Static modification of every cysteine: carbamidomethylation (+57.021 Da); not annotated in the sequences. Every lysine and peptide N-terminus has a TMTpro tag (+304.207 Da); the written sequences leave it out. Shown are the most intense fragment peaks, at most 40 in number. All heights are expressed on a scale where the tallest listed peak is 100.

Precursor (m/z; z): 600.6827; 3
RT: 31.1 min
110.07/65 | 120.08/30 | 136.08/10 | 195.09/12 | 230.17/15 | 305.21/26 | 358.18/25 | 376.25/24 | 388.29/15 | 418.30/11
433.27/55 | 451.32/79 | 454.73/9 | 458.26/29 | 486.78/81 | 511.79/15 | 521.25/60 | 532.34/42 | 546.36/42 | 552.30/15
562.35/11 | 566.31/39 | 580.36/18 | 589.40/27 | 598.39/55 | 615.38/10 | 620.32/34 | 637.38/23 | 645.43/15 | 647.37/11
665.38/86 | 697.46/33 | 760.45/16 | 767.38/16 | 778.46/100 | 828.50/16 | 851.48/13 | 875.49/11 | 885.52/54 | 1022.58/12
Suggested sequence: SSSVLHGMVFK (very high)
Elemental formula: C69[13C]14H136N16[15N]4O21S
Monoisotopic mass: 1799.0261 Da
Error: +0.1 ppm
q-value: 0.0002
Specificity: one end was not made by the enzyme
Stretches of unproven order: S1-S3
Fragment ions: 778.46: b5; 665.38: b4; 486.78: b7^2; 451.32: y1; 110.07: imm. H; 598.39: y2; 885.52: y5; 566.31: b3; 697.46: y3; 120.08: imm. F; 458.26: b6^2; 305.21: tag ion; 637.38: a4; 760.45: b5-18; 828.50: y4; 511.79: y6^2; 552.30: b8^2; 195.09: int(HG); 1022.58: y6; 647.37: b4-18

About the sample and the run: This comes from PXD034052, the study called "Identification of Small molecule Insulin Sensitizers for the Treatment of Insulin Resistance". Source organism: Mus musculus. Recorded for this sample: multiplex: pooled TMTpro-16plex channels of mixed experimental conditions. The proteins had been digested by trypsin. Peptides were fragmented with HCD and the spectra were recorded on Orbitrap Eclipse.